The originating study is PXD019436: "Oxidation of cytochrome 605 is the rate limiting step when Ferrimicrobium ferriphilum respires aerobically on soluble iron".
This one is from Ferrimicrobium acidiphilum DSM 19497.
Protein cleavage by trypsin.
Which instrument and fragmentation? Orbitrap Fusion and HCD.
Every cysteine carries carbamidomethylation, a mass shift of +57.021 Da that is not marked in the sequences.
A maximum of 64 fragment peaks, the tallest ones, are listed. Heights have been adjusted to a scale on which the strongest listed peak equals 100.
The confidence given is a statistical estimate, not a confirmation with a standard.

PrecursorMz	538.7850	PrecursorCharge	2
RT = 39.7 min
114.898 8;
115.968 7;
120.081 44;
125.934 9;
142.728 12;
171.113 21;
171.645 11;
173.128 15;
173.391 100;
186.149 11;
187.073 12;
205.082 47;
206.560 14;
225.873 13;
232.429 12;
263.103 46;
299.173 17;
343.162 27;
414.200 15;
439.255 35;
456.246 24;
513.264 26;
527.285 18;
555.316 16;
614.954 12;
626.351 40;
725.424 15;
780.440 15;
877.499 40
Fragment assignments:
m/z 120.08: imm F
m/z 187.07: y2-H2O+
m/z 205.08: y2+
m/z 299.17: int(GAVA)
m/z 343.16: int(DGAV)
m/z 456.25: b5+
m/z 555.32: b6+
m/z 626.35: b7+
m/z 725.42: b8+
Proposed peptides:
- VLDGAVAVFDA | 0.99
PTMs: none; Molecular formula: C49H77N11O16; Theoretical neutral mass: 1075.5550 Da; Share of listed intensity explained: 35%; Bonds covered: 5 of 10; Precursor neutral mass: 1075.555 Da; Peptide ends: one end was not made by the enzyme; Order not fixed by the main ion series: V1-A5, D10-A11